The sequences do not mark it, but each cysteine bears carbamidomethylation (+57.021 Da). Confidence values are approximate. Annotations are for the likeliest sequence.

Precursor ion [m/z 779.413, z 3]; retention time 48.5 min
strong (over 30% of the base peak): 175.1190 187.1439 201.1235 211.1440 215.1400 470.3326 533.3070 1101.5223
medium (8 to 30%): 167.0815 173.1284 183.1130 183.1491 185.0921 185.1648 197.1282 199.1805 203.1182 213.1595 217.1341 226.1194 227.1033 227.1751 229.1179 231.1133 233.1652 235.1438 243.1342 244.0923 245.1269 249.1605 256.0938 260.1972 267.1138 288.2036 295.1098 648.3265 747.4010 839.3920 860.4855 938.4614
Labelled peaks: 175.12 y1, 245.13 y2-NH3, 533.31 y5, 648.33 y6, 747.40 y7, 839.39 b8, 860.49 y8, 938.46 b9, 1101.52 b10
Top hit: EALTGTHEVYLYVLVDSAISR
ID confidence: 0.90
Modifications: none; Molecular formula: C105H166N26O34; Explained intensity: 35%; Protein: Uroplakin-3a (UPK3A, O75631); Protein positions: 53-73; Neutral mass: 2335.217 Da

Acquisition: The sample was obtained from Homo sapiens. Experimental condition: material: urinary exosomes. Proteins were proteolysed with trypsin. Method used for fragmentation: HCD.